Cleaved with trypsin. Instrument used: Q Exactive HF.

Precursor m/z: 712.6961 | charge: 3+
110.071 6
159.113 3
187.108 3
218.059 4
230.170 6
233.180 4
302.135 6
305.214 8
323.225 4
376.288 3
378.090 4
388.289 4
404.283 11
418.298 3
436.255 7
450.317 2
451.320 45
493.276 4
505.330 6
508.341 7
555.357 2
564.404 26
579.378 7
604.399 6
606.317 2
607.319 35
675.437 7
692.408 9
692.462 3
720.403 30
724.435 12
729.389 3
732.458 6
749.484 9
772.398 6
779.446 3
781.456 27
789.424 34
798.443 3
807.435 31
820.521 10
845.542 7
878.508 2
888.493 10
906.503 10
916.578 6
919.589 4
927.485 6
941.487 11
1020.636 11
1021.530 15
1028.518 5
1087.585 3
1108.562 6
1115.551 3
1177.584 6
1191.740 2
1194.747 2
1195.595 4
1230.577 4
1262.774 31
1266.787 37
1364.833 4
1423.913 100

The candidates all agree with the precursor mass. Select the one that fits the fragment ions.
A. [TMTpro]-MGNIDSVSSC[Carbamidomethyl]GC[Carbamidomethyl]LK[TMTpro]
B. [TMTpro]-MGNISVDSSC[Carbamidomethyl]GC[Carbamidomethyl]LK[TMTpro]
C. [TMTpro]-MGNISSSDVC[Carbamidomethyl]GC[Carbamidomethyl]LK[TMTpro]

B, [TMTpro]-MGNISVDSSC[Carbamidomethyl]GC[Carbamidomethyl]LK[TMTpro]. Count of matched b and y ions: 14 for A, 17 for B and 11 for C.

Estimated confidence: 99%
Annotation:
- 451.320: y1
- 564.404: y2
- 724.435: y3
- 781.456: y4
- 941.487: y5
- 1028.518: y6
- 1115.551: y7
- 1230.577: y8
- 436.255: b1
- 493.276: b2
- 607.319: b3
- 720.403: b4
- 807.435: b5
- 906.503: b6
- 1021.530: b7
- 1108.562: b8
- 1195.595: b9
- 789.424: b5-H2O
- 888.493: b6-H2O
- 1177.584: b9-H2O
- 692.408: a4
- 878.508: a6
- 159.113: SV-CO internal
- 187.108: SV internal
- 218.059: C[Carbamidomethyl]G internal
- 302.135: SVD internal
- 378.090: C[Carbamidomethyl]GC[Carbamidomethyl] internal
- 305.214: cleaved tag
Likely co-fragmented peptide: [TMTpro]-VTVAGLAGK[TMTpro] (2+), giving b2 505.330, y2 508.341, y3 579.378, b3 604.399, b4 675.437, y4 692.462, b5 732.458, y5 749.484, y6 820.521, b6 845.542, b7 916.578, y7 919.589, y8 1020.636